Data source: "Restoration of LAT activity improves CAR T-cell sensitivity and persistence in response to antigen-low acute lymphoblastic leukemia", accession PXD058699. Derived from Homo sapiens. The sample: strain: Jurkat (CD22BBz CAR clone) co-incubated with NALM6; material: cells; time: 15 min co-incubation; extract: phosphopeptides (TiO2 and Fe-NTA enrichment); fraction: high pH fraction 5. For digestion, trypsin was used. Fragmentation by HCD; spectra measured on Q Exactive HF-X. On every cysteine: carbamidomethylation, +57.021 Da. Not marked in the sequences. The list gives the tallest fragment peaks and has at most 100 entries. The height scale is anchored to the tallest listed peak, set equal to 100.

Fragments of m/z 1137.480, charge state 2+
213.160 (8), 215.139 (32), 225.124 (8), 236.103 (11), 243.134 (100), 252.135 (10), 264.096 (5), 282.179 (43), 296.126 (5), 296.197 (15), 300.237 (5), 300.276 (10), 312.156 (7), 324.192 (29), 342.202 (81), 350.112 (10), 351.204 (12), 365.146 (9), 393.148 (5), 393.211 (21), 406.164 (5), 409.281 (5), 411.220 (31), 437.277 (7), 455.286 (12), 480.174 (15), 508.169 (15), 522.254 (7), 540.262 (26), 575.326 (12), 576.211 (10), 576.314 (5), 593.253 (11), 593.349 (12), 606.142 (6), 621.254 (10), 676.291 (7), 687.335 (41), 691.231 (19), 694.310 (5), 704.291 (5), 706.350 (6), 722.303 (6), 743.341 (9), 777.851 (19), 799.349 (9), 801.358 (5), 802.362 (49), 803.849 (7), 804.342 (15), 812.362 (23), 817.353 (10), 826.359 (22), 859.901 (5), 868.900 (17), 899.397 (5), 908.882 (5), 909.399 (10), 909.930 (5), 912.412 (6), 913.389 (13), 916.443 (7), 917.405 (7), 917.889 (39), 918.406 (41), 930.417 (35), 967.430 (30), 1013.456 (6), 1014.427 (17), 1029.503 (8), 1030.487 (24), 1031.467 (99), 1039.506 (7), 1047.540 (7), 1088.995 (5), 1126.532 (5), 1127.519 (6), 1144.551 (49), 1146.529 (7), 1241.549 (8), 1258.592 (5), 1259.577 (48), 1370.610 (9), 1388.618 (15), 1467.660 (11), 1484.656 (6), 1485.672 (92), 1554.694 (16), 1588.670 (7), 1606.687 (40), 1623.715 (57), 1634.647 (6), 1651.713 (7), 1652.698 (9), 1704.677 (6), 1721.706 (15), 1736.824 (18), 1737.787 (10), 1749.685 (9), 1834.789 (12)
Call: ELVLS[Phospho]S[Phospho]PEDLTQDFEEMK[Label:2H(4)] (0.99)
Modifications: phosphorylation on S5, phosphorylation on S6 and a SILAC label on K18; Bonds covered: 14 of 17; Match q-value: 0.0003; Protein match: Microtubule-associated protein 1A (MAP1A, P78559); Protein's organism: Homo sapiens; Precursor neutral mass: 2272.945 Da; Order taken from the database: E1-L2, M17-K18
Annotation: int(LV) (213.160); a2 (215.139); b2-H2O (225.124); b2 (243.134); y2 (282.179); b3-H2O (324.192); b3 (342.202); y3-H2O (393.211); int(FEE) (406.164); y3 (411.220); b4-H2O (437.277); b4 (455.286); y4-H2O (522.254); y4 (540.262); y5 (687.335); y12++ (743.341); y13-H3PO4++ (777.851); y6 (802.362); y7-H2O (912.412); y7-NH3 (913.389); b8-H3PO4 (917.405); y15-H3PO4++ (917.889); y7 (930.417); y16-H3PO4++ (967.430); y8-H2O (1013.456); y8 (1031.467); y9-H2O (1126.532); y9-NH3 (1127.519); y9 (1144.551); y10 (1259.577); y11-H2O (1370.610); y11 (1388.618); y12-H2O (1467.660); y12 (1485.672); y13-H3PO4 (1554.694); y13-H2O (1634.647); y14-H3PO4 (1721.706); y15-H3PO4 (1834.789)